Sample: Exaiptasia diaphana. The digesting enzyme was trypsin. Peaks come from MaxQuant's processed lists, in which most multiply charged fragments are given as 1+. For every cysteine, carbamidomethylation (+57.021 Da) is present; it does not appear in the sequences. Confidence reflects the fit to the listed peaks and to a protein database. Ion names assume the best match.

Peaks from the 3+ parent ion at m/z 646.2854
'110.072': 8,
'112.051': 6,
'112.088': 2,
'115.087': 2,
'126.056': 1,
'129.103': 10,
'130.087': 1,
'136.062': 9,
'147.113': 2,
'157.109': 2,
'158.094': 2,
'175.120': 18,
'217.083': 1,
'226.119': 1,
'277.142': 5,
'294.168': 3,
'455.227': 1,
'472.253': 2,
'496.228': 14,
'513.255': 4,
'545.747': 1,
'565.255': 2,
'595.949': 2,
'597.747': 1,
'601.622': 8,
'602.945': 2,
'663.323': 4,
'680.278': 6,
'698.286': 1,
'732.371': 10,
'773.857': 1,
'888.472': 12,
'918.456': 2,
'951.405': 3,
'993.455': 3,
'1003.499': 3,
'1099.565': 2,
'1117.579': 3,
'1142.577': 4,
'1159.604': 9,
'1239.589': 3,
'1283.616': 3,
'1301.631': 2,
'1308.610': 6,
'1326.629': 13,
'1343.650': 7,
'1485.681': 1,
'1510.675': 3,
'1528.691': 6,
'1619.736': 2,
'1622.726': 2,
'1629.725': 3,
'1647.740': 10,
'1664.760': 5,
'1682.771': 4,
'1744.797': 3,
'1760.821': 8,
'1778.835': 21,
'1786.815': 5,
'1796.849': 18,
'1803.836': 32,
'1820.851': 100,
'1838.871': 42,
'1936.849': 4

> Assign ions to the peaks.
175.120 y1 | 472.253 y4 | 732.371 y6 | 888.472 y7 | 1003.499 y8 | 1159.604 y9 | 294.168 b2 | 496.228 b4 | 157.109 y1-H2O | 158.094 y1-NH3 | 455.227 y4-NH3 | 1142.577 y9-NH3 | 1343.650 y11-H3PO4 | 277.142 b2-NH3 | 565.255 b5-H3PO4 | 680.278 b6-H3PO4 | 951.405 b8-H3PO4 | 1664.760 b14-H3PO4 | 1936.849 prec | 110.072 imm H | 112.088 imm R-NH3

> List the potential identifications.
1. HRSDS[Phospho]DRDRPYPAER: high, 95%

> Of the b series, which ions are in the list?
b2 and b4.